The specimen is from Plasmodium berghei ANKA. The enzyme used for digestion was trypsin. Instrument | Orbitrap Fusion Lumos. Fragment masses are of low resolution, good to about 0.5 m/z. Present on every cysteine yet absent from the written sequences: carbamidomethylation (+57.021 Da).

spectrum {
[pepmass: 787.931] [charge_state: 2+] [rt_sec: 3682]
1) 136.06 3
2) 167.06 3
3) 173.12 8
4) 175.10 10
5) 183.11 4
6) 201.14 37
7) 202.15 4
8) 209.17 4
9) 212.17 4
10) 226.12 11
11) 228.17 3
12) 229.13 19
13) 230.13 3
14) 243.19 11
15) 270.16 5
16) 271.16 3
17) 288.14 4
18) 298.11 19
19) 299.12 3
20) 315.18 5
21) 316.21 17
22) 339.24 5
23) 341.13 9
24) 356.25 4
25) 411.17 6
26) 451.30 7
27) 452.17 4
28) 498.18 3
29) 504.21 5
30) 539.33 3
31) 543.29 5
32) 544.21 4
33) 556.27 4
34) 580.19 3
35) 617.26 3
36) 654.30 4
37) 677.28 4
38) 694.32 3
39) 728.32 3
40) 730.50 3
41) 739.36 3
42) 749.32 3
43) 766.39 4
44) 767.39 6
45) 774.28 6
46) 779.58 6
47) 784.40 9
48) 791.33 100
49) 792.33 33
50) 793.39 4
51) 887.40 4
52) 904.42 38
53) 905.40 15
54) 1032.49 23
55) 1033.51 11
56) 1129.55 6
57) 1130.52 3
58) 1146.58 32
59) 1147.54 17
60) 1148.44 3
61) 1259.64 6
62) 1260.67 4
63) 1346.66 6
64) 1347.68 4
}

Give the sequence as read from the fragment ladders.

With m/z 787.931 and charge 2+, the precursor has a neutral mass of 1573.847 Da.

y series, reading in from the C-terminus, initial value water plus a proton (19.018):
y1 175.10: +156.08 = R
y3 451.30: +276.20 = tentatively E + F, or E + M(+15.99), or L/I + Y, order unknown
y4 580.19: +128.89 = E
y5 694.32: +114.13 = N
y6 791.33: +97.01 = P
y7 904.42: +113.09 = L/I
y8 1032.49: +128.07 = K/Q
y9 1146.58: +114.09 = N
y11 1346.66: +200.08 = tentatively A + E, or L/I + S, or T + V, order unknown
Subtract the last y ion from the whole peptide (MH+): 228.19 = tentatively D + L/I, or E + V, or M + P, or N + N, order unknown

Here is the b series, read from the N-terminus and starting from a proton (1.007):
b2 229.13: +228.12 = tentatively D + L/I, or E + V, or M + P, or N + N, order unknown
b3 316.21: +87.08 = S
b5 543.29: +227.08 = tentatively A + R, or K/Q + V, or L/I + N, order unknown
b7 784.40: +241.11 = tentatively K/Q + L/I, order unknown

Across the two ladders, b 316.21 to the complement of y 1146.58: 113.07 = L/I

So far the sequence reads <228.12>SLN(K/Q)LPNE<276.20>R, with masses in place of the unread parts. Each L may be isoleucine.

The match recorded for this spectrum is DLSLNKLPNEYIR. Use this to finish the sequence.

DL weighs 228.111, for the gap of 228.12.
YI weighs 276.147, for the gap of 276.20.
The whole peptide comes to 1573.846 Da, against 1573.847 measured.

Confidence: very high
Peak labels: 175.10 (y(1)); 451.30 (y(3)); 580.19 (y(4)); 694.32 (y(5)); 791.33 (y(6)); 904.42 (y(7)); 1032.49 (y(8)); 1146.58 (y(9)); 1346.66 (y(11)); 730.50 (y(12)++); 229.13 (b(2)); 316.21 (b(3)); 543.29 (b(5)); 784.40 (b(7)); 270.16 (y(2)-H2O); 677.28 (y(5)-NH3); 774.28 (y(6)-NH3); 887.40 (y(7)-NH3); 1129.55 (y(9)-NH3); 298.11 (b(3)-H2O); 411.17 (b(4)-H2O); 654.30 (b(6)-NH3); 766.39 (b(7)-H2O); 767.39 (b(7)-NH3); 201.14 (a(2)); 136.06 (imm Y); 792.33 (y(6) isotope); 905.40 (y(7) isotope); 1033.51 (y(8) isotope); 1130.52 (y(9)-NH3 isotope); 1147.54 (y(9) isotope); 1347.68 (y(11) isotope)